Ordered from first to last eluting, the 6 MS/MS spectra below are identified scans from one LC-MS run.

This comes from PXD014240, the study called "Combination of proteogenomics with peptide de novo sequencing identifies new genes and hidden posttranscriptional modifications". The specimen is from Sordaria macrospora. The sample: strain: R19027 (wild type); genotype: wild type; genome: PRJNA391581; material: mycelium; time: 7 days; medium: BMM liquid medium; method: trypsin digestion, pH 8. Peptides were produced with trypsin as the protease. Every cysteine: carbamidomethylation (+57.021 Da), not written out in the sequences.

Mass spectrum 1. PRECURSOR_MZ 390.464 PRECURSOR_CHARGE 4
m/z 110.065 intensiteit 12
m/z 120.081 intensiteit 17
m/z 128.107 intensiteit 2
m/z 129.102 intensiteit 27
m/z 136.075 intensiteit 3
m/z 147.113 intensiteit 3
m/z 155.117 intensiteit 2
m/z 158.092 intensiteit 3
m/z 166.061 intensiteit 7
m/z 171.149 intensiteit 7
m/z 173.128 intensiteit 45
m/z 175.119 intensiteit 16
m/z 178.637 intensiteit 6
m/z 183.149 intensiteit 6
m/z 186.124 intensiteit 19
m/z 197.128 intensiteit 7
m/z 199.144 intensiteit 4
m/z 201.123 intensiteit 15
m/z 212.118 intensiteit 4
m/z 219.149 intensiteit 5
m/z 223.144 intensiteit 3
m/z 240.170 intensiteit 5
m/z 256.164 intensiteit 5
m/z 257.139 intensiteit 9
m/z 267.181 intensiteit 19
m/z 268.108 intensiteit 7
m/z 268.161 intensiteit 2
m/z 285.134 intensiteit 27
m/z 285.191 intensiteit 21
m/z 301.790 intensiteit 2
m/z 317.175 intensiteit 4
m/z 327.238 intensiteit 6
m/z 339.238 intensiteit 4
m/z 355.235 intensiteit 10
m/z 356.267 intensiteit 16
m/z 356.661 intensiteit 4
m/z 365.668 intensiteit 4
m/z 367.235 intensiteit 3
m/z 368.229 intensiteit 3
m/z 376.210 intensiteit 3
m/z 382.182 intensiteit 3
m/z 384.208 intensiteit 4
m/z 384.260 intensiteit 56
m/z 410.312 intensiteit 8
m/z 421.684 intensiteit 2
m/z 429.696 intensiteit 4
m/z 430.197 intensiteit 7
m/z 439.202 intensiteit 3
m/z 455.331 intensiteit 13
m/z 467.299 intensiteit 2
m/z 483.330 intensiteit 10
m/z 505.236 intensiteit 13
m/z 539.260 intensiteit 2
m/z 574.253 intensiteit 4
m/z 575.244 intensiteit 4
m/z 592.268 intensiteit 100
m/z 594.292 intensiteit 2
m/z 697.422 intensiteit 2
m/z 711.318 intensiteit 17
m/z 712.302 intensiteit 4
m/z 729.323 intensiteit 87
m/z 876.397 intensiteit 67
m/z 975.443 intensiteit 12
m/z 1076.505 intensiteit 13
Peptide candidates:
  GKVVVTVFHSNSER (0.99)
Elemental formula: C68H111N21O21
Precursor neutral mass: 1557.827 Da
Order not fixed by the main ion series: T6-V7, N11-E13
Ion assignments: 120.08 is F immonium; 158.09 is y1-NH3; 171.15 is int. VV-CO; 173.13 is int. VT-CO; 175.12 is y1; 186.12 is b2; 199.14 is int. VV; 201.12 is int. VT; 257.14 is int. FH-CO; 267.18 is b3-H2O; 285.13 is int. FH; 285.19 is b3; 327.24 is int. KVV; 356.27 is a4; 367.24 is b4-NH3; 376.21 is y13⁴⁺; 384.26 is b4; 429.70 is y7-H2O²⁺; 455.33 is a5; 483.33 is b5; 505.24 is y4; 574.25 is y5-H2O; 575.24 is y5-NH3; 592.27 is y5; 711.32 is y6-H2O; 712.30 is y6-NH3; 729.32 is y6; 876.40 is y7; 1076.51 is y9

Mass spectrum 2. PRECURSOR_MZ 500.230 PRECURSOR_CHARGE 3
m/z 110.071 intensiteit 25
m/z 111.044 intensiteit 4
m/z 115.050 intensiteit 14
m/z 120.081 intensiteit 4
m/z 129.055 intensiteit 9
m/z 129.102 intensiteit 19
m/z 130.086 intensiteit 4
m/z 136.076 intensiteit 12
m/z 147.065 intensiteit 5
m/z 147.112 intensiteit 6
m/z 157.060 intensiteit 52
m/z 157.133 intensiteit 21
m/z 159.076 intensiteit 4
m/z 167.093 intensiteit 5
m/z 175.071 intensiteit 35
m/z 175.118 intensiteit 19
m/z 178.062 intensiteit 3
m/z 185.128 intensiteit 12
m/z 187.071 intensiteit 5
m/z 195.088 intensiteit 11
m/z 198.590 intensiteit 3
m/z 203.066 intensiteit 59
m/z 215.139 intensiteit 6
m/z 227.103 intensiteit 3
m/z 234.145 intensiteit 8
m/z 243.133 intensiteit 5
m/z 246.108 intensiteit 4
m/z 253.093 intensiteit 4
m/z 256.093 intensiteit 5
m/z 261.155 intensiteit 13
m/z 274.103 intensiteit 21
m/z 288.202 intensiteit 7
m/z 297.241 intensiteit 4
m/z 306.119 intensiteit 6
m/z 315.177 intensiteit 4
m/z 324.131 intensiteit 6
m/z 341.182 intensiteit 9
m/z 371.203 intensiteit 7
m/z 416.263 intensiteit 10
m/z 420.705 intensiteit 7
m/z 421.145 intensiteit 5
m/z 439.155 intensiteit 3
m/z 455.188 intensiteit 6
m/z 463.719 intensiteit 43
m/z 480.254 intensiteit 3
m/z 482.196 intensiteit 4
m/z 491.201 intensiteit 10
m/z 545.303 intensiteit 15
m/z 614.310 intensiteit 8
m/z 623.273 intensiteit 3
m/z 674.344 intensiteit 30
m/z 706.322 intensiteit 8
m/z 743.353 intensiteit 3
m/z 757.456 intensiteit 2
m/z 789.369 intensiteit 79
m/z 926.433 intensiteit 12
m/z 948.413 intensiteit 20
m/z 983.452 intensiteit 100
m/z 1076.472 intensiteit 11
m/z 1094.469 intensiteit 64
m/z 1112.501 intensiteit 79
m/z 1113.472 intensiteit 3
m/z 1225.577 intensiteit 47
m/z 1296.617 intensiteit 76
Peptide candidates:
  SDALEGHDEEQIR (0.99)
Elemental formula: C60H95N19O26
Precursor neutral mass: 1497.668 Da
Order not fixed by the main ion series: none
Ion assignments: 110.07 is H immonium; 157.13 is int. AL-CO; 159.08 is int. DA-CO; 167.09 is int. GH-CO; 175.07 is a2; 175.12 is y1; 185.13 is int. AL; 187.07 is int. DA; 195.09 is int. GH; 203.07 is b2; 215.14 is int. LE-CO; 243.13 is int. LE; 246.11 is a3; 253.09 is int. HD; 256.09 is b3-H2O; 274.10 is b3; 288.20 is y2; 306.12 is int. EGH-H2O; 324.13 is int. EGH; 416.26 is y3; 439.16 is int. EGHD; 463.72 is y7²⁺; 545.30 is y4; 674.34 is y5; 706.32 is y12²⁺; 789.37 is y6; 926.43 is y7; 983.45 is y8; 1112.50 is y9; 1225.58 is y10; 1296.62 is y11

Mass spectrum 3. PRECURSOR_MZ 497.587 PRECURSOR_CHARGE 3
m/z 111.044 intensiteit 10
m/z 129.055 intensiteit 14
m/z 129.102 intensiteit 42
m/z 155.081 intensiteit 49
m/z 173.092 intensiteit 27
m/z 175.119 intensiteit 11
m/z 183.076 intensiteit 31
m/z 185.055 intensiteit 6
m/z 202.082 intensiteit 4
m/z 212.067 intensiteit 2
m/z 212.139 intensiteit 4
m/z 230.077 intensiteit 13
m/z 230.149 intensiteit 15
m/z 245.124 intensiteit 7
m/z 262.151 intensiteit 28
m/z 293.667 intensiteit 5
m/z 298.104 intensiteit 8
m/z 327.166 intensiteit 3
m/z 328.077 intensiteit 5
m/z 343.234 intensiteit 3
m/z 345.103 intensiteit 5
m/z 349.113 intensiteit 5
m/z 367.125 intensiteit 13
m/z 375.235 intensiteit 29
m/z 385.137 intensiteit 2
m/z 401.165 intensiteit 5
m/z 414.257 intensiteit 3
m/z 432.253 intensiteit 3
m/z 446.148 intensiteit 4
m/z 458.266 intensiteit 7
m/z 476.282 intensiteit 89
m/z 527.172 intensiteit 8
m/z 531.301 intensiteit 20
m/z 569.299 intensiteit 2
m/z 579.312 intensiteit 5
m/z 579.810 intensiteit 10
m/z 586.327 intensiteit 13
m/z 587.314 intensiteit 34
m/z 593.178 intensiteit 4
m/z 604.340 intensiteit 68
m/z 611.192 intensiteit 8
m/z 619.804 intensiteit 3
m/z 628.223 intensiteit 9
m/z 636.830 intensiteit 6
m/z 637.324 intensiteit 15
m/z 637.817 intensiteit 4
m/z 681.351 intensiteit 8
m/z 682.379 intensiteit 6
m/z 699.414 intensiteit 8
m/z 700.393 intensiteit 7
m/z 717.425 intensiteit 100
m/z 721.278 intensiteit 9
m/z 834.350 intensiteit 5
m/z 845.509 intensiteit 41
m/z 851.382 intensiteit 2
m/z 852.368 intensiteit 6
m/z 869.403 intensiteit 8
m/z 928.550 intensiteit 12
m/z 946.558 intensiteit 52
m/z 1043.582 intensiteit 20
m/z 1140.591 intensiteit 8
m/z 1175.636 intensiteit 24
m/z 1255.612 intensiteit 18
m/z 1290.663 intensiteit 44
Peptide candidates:
  EADNDTKLQTLSR (0.99)
Elemental formula: C60H103N19O25
Precursor neutral mass: 1489.739 Da
Order not fixed by the main ion series: T6-K7
Ion assignments: 173.09 is a2; 175.12 is y1; 183.08 is b2-H2O; 202.08 is int. DN-CO; 212.14 is int. TK-H2O; 230.08 is int. DN; 230.15 is int. TK; 245.12 is y2-NH3; 262.15 is y2; 293.67 is y5-H2O²⁺; 298.10 is b3-H2O; 343.23 is int. TKL; 345.10 is int. DND; 375.24 is y3; 414.26 is y7-H2O²⁺; 446.15 is int. DNDT; 476.28 is y4; 527.17 is b5-H2O; 531.30 is y9²⁺; 579.31 is y10-H2O²⁺; 579.81 is y10-NH3²⁺; 586.33 is y5-H2O; 587.31 is y5-NH3; 604.34 is y5; 628.22 is b6-H2O; 636.83 is y11-H2O²⁺; 637.32 is y11-NH3²⁺; 681.35 is y12²⁺; 699.41 is y6-H2O; 700.39 is y6-NH3; 717.43 is y6; 869.40 is b8-H2O; 928.55 is y8-H2O; 946.56 is y8; 1043.58 is y9-H2O; 1175.64 is y10; 1290.66 is y11

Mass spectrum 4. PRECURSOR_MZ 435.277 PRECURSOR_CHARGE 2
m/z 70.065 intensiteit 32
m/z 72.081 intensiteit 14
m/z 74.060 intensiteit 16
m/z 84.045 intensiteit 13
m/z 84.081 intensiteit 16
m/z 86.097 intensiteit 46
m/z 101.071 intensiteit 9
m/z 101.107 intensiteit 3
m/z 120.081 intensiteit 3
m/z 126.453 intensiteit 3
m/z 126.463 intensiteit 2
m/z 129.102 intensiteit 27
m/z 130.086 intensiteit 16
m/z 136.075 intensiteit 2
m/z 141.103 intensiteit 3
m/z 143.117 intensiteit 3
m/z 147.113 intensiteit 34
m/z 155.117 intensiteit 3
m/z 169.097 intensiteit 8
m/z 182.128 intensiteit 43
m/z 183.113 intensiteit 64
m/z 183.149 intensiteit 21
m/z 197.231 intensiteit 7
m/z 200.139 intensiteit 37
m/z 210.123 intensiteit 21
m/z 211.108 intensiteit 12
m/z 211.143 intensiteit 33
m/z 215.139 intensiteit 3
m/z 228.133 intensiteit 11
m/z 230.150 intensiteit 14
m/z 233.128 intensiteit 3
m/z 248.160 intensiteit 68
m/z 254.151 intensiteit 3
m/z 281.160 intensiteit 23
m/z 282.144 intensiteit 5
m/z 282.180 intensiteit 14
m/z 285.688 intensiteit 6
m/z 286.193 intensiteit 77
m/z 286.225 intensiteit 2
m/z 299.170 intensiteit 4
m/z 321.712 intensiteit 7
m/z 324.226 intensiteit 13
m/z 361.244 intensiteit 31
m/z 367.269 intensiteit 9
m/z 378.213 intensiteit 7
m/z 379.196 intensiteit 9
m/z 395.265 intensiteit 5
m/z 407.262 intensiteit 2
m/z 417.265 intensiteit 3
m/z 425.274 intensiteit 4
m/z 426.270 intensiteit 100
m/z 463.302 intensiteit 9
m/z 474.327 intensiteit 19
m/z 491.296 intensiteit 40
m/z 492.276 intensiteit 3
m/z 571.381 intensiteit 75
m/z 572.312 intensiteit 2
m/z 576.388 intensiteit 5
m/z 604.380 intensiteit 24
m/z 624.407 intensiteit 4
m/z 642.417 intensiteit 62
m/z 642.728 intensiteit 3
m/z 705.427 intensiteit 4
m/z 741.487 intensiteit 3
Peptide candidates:
  QVAPLITK (0.99)
Elemental formula: C40H72N10O11
Precursor neutral mass: 868.539 Da
Order not fixed by the main ion series: none
Ion assignments: 70.07 is P immonium; 72.08 is V immonium; 74.06 is T immonium; 84.05 is Q-NH3 immonium; 84.08 is K-NH3 immonium; 86.10 is L/I immonium; 101.07 is a1; 101.11 is K immonium; 129.10 is y1-H2O; 130.09 is y1-NH3; 141.10 is int. AP-CO; 147.11 is y1; 169.10 is int. AP; 183.15 is int. PL-CO; 200.14 is a2; 210.12 is b2-H2O; 211.11 is b2-NH3; 211.14 is int. PL; 215.14 is int. IT; 228.13 is b2; 230.15 is y2-H2O; 248.16 is y2; 281.16 is b3-H2O; 282.14 is b3-NH3; 282.18 is int. APL; 286.19 is y5²⁺; 299.17 is b3; 321.71 is y6²⁺; 324.23 is int. PLI; 361.24 is y3; 378.21 is b4-H2O; 379.20 is b4-NH3; 395.27 is int. APLI; 425.27 is int. PLIT; 426.27 is p-H2O²⁺; 474.33 is y4; 491.30 is b5-H2O; 492.28 is b5-NH3; 571.38 is y5; 604.38 is b6-H2O; 624.41 is y6-H2O; 642.42 is y6; 705.43 is b7-H2O; 741.49 is y7

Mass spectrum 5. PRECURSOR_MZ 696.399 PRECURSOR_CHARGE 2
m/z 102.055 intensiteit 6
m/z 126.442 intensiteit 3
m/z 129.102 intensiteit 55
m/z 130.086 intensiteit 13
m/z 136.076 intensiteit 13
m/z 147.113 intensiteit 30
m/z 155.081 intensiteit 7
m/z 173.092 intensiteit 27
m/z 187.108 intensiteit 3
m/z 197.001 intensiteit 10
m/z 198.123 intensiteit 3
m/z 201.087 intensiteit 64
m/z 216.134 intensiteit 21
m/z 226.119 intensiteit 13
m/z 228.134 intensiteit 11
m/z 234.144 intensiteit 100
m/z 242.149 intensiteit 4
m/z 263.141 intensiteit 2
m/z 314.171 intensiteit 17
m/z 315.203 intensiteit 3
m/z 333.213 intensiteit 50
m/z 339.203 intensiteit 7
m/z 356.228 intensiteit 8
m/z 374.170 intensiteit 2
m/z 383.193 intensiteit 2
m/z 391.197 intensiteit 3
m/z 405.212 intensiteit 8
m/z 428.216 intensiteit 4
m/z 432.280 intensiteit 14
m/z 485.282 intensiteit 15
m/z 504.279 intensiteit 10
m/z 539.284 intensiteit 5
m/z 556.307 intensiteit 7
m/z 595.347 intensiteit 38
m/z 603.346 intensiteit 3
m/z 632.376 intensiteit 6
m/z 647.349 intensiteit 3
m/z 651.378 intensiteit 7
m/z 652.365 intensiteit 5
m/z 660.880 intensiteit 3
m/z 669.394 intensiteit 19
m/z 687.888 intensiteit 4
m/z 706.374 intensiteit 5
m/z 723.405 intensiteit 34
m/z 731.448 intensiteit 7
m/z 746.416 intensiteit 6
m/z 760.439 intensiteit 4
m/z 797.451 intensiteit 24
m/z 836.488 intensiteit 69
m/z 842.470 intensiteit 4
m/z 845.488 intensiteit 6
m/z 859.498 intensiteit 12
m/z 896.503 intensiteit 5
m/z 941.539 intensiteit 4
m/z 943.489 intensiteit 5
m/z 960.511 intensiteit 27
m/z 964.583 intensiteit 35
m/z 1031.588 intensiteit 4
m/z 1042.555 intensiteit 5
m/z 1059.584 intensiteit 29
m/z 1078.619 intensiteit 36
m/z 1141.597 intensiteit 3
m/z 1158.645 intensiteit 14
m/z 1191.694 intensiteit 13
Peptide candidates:
  AELNKLQYVVSK (0.99)
Elemental formula: C63H106N16O19
Precursor neutral mass: 1390.783 Da
Order not fixed by the main ion series: none
Ion assignments: 102.06 is E immonium; 129.10 is y1-H2O; 130.09 is y1-NH3; 136.08 is Y immonium; 147.11 is y1; 173.09 is a2; 187.11 is int. VS; 201.09 is b2; 216.13 is y2-H2O; 228.13 is int. LN; 234.14 is y2; 242.15 is int. LQ; 263.14 is int. YV; 314.17 is b3; 315.20 is y3-H2O; 333.21 is y3; 356.23 is int. LNK; 391.20 is int. QYV; 405.21 is int. LQY; 428.22 is b4; 432.28 is y4; 504.28 is int. LQYV; 539.28 is b5-NH3; 556.31 is b5; 595.35 is y5; 651.38 is b6-H2O; 652.37 is b6-NH3; 660.88 is y11²⁺; 669.39 is b6; 687.89 is p-NH3²⁺; 706.37 is y6-NH3; 723.41 is y6; 797.45 is b7; 836.49 is y7; 943.49 is b8-NH3; 960.51 is b8; 964.58 is y8; 1031.59 is a9; 1042.56 is b9-NH3; 1059.58 is b9; 1078.62 is y9; 1158.65 is b10

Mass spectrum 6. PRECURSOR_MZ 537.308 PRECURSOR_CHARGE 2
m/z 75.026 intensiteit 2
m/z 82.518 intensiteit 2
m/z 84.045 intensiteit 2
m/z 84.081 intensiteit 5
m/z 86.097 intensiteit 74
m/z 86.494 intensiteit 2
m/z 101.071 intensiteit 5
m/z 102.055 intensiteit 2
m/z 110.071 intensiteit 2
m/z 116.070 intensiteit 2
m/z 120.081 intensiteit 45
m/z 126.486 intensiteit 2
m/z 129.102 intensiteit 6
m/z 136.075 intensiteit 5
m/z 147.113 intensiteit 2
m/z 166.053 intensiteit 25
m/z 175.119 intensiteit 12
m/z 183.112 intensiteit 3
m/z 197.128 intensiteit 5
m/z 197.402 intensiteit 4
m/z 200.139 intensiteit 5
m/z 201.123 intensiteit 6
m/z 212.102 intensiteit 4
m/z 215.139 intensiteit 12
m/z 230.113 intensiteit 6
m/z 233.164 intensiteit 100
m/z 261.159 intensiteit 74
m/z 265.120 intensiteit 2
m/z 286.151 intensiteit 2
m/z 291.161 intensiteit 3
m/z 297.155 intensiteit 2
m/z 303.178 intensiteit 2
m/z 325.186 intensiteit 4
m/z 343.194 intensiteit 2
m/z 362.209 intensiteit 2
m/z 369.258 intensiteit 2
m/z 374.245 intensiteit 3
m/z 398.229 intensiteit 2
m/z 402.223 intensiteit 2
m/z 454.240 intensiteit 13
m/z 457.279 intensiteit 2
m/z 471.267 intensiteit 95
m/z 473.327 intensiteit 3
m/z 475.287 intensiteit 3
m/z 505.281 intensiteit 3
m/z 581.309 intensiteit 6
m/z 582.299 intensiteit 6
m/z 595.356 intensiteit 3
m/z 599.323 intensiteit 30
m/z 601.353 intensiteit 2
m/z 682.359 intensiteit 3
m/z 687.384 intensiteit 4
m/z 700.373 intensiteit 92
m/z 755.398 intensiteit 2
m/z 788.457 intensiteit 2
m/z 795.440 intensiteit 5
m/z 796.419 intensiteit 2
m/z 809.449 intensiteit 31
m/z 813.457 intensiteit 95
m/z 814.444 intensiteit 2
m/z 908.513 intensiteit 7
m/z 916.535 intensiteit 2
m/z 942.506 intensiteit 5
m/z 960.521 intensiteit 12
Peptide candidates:
  LFLTQPAQR (0.99)
Elemental formula: C49H80N14O13
Precursor neutral mass: 1072.601 Da
Order not fixed by the main ion series: P6-A7
Ion assignments: 84.05 is Q-NH3 immonium; 86.10 is L/I immonium; 101.07 is Q immonium; 120.08 is F immonium; 175.12 is y1; 197.13 is int. LT-H2O; 212.10 is int. TQ-H2O; 215.14 is int. LT; 230.11 is int. TQ; 233.16 is a2; 261.16 is b2; 286.15 is y2-NH3; 297.16 is int. QPA; 303.18 is y2; 362.21 is int. FLT; 374.25 is b3; 398.23 is y7-H2O²⁺; 454.24 is y4-NH3; 457.28 is b4-H2O; 471.27 is y4; 475.29 is b4; 582.30 is y5-NH3; 599.32 is y5; 682.36 is y6-H2O; 700.37 is y6; 795.44 is y7-H2O; 813.46 is y7; 942.51 is y8-H2O; 960.52 is y8